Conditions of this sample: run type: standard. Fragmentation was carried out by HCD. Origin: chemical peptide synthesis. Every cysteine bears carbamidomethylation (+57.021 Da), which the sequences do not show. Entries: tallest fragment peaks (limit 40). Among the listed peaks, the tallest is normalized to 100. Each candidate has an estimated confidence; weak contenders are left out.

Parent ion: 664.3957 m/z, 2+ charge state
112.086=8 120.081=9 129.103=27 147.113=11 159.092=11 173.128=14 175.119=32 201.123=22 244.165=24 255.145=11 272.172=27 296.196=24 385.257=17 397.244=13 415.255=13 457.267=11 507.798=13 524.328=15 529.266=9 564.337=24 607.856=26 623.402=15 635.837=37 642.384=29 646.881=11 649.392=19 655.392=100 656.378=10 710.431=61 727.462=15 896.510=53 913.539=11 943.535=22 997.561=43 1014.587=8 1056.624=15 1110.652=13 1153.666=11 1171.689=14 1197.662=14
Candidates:
1. LSLTWSVRLPR (99%)
Modified residues: none
Theoretical neutral mass: 1326.7772 Da
Share of listed intensity explained: 77%
Backbone bonds with an ion: 8 of 10
Precursor neutral mass: 1326.777 Da
Fragment ions: {"y1": 175.119, "y2": 272.172, "y3": 385.257, "y6": 727.462, "y7": 913.539, "y7++": 457.267, "y8": 1014.587, "y8++": 507.798, "y9++": 564.337, "y10++": 607.856, "b2": 201.123, "b4": 415.255, "b8": 943.535, "b9": 1056.624, "b10": 1153.666, "y2-NH3": 255.145, "y4-NH3": 524.328, "y5-NH3": 623.402, "y6-NH3": 710.431, "y7-NH3": 896.510, "y8-NH3": 997.561, "y9-NH3": 1110.652, "y10-NH3": 1197.662, "b3-H2O": 296.196, "b4-H2O": 397.244, "a2": 173.128, "p-H2O++": 655.392, "Imm-R-NH3": 112.086, "Imm-W": 159.092}